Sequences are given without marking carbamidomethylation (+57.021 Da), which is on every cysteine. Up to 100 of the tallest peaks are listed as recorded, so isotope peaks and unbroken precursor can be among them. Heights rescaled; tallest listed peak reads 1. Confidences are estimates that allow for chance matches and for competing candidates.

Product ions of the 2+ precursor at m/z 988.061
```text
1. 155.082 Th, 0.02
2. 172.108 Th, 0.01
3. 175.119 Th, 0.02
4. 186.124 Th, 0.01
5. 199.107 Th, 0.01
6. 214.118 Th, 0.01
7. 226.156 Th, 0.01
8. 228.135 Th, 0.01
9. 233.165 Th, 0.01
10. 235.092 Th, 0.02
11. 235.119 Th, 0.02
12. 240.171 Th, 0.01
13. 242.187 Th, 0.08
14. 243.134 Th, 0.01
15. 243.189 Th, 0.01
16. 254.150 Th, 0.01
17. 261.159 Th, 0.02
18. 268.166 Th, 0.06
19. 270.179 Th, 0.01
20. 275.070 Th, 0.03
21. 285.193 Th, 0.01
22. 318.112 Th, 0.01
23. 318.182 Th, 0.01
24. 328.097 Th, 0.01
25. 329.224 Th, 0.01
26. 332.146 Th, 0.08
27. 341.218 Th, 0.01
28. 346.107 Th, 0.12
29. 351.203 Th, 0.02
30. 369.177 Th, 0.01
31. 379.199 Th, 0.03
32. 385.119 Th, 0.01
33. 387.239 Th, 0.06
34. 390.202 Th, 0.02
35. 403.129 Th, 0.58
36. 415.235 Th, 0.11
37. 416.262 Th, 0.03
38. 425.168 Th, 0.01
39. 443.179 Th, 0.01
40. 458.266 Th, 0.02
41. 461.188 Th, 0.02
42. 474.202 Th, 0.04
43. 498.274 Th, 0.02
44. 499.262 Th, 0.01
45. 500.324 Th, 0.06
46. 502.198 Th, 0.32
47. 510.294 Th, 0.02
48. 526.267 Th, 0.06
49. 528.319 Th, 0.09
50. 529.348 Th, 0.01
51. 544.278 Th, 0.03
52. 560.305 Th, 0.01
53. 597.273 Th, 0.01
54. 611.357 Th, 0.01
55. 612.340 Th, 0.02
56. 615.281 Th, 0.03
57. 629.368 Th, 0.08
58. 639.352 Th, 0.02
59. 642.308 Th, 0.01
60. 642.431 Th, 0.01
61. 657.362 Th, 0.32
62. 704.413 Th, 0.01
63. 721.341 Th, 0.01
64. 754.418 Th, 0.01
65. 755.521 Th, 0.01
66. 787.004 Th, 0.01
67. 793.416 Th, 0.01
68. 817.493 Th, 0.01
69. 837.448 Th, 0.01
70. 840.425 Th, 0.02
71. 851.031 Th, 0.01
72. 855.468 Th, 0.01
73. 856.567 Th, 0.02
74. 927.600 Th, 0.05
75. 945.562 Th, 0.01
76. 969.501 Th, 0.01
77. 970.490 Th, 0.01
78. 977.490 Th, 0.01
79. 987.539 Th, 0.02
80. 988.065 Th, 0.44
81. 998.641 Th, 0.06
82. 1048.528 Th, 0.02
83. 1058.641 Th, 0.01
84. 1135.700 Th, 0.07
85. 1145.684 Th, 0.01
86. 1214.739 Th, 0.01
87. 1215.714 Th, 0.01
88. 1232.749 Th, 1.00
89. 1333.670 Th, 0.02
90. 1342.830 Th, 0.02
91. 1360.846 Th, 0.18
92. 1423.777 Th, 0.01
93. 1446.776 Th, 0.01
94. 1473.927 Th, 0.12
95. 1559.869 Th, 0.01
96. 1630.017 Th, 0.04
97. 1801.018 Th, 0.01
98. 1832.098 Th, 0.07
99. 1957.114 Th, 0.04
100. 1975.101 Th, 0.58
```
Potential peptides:
* (+27.99)-DMAGVLKPHAATLLIGAIR | 90%
Modifications: formylation on the N-terminus
Formula: C88H151N25O24S
Intensity explained: 63%
Backbone bonds with an ion: 16 of 18
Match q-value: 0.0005
Protein match: Pyruvate carboxylase (SMACR_05967, A0A8S8ZUM7)
Position in protein: 714-732
What each peak is: 175.119: y1, 416.262: y4, 529.348: y5, 642.431: y6, 755.521: y7, 856.567: y8, 927.600: y9, 998.641: y10, 1135.700: y11, 1232.749: y12, 1360.846: y13, 1473.927: y14, 787.004: y15^2, 1630.017: y16, 851.031: y17^2, 1832.098: y18, 275.070: b2, 346.107: b3, 403.129: b4, 502.198: b5, 615.281: b6, 840.425: b8, 977.490: b9, 1048.528: b10, 1446.776: b14, 1559.869: b15, 1801.018: b18, 1214.739: y12-H2O, 1215.714: y12-NH3, 1342.830: y13-H2O, 328.097: b3-H2O, 385.119: b4-H2O, 597.273: b6-H2O, 318.112: a3, 474.202: a5, 988.065: parent^2, 226.156: internal KP, 228.135: internal AGV, 235.119: internal PH, 242.187: internal LK, 341.218: internal AGVL, 243.189: internal LK isotope

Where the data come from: Biological source: Sordaria macrospora. Conditions of this sample: material: mycelium; medium: Sordaria Westergaard's medium with 50 nM biotin and 40 mg/L arginine; time: 4 days growth; treatment: biotin boost 10 µM, 30 min; extract: biotin affinity purification (Strep-Tactin). Proteolysis was carried out with trypsin. Instrument = Q Exactive HF. Fragment peaks have been charge-reduced to 1+ wherever their charge could be determined.